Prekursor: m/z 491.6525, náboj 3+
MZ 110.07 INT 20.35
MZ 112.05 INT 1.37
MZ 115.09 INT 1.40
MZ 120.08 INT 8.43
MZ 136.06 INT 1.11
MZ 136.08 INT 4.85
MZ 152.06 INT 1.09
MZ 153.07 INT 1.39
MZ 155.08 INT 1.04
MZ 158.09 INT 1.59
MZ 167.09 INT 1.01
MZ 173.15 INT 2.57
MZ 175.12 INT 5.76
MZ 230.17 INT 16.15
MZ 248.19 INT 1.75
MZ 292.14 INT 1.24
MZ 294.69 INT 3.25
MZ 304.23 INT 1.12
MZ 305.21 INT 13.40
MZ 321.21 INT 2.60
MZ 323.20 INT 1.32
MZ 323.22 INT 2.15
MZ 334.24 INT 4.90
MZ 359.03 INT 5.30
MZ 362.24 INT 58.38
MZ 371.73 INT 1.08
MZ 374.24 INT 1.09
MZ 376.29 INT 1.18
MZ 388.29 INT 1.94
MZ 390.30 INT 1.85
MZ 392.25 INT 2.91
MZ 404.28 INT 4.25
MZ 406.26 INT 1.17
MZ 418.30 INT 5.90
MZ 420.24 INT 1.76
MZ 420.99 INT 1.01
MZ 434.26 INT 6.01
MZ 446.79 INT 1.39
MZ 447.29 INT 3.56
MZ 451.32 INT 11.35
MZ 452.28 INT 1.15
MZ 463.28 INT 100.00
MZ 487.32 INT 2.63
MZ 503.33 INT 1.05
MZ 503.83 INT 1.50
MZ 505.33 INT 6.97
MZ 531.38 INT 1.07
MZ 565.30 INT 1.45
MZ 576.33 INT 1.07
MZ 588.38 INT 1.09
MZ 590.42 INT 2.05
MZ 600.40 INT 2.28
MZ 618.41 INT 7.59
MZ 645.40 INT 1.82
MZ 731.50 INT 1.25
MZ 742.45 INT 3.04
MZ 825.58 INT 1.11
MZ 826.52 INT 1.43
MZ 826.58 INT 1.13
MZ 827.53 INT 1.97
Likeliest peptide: (+304.21)-LSLLPGHK(+304.21) (near certain)
PTMs: a TMTpro tag on the N-terminus and a TMTpro tag on K8; Calculated monoisotopic mass: 1471.9372 Da; Error: -1.0 ppm; Share of listed intensity explained: 25%; Cleavages seen: 7 of 7; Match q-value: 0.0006; Source protein: Protein-glucosylgalactosylhydroxylysine glucosidase (PGGHG, Q32M88); Stretches of unproven order: none
Ion assignments:
MZ 110.07 INT 20.35 "imm. H"
MZ 112.05 INT 1.37 "n/a"
MZ 115.09 INT 1.40 "n/a"
MZ 120.08 INT 8.43 "n/a"
MZ 136.06 INT 1.11 "n/a"
MZ 136.08 INT 4.85 "n/a"
MZ 152.06 INT 1.09 "n/a"
MZ 153.07 INT 1.39 "n/a"
MZ 155.08 INT 1.04 "n/a"
MZ 158.09 INT 1.59 "n/a"
MZ 167.09 INT 1.01 "n/a"
MZ 173.15 INT 2.57 "n/a"
MZ 175.12 INT 5.76 "n/a"
MZ 230.17 INT 16.15 "n/a"
MZ 248.19 INT 1.75 "n/a"
MZ 292.14 INT 1.24 "internal PGH"
MZ 294.69 INT 3.25 "y2 2+"
MZ 304.23 INT 1.12 "n/a"
MZ 305.21 INT 13.40 "whole tag"
MZ 321.21 INT 2.60 "n/a"
MZ 323.20 INT 1.32 "y3 2+"
MZ 323.22 INT 2.15 "n/a"
MZ 334.24 INT 4.90 "n/a"
MZ 359.03 INT 5.30 "n/a"
MZ 362.24 INT 58.38 "n/a"
MZ 371.73 INT 1.08 "y4 2+"
MZ 374.24 INT 1.09 "n/a"
MZ 376.29 INT 1.18 "n/a"
MZ 388.29 INT 1.94 "n/a"
MZ 390.30 INT 1.85 "a1"
MZ 392.25 INT 2.91 "n/a"
MZ 404.28 INT 4.25 "n/a"
MZ 406.26 INT 1.17 "n/a"
MZ 418.30 INT 5.90 "b1"
MZ 420.24 INT 1.76 "n/a"
MZ 420.99 INT 1.01 "n/a"
MZ 434.26 INT 6.01 "n/a"
MZ 446.79 INT 1.39 "n/a"
MZ 447.29 INT 3.56 "n/a"
MZ 451.32 INT 11.35 "y1"
MZ 452.28 INT 1.15 "n/a"
MZ 463.28 INT 100.00 "n/a"
MZ 487.32 INT 2.63 "b2-H2O"
MZ 503.33 INT 1.05 "n/a"
MZ 503.83 INT 1.50 "n/a"
MZ 505.33 INT 6.97 "b2"
MZ 531.38 INT 1.07 "n/a"
MZ 565.30 INT 1.45 "n/a"
MZ 576.33 INT 1.07 "n/a"
MZ 588.38 INT 1.09 "y2"
MZ 590.42 INT 2.05 "a3"
MZ 600.40 INT 2.28 "b3-H2O"
MZ 618.41 INT 7.59 "b3"
MZ 645.40 INT 1.82 "y3"
MZ 731.50 INT 1.25 "b4"
MZ 742.45 INT 3.04 "y4"
MZ 825.58 INT 1.11 "n/a"
MZ 826.52 INT 1.43 "n/a"
MZ 826.58 INT 1.13 "n/a"
MZ 827.53 INT 1.97 "n/a"

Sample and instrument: Taxonomy: Homo sapiens. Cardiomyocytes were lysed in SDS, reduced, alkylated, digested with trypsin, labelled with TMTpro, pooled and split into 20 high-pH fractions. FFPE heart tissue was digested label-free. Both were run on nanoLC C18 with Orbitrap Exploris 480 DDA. The protease used was trypsin. Measured on Orbitrap Exploris 480 (HCD).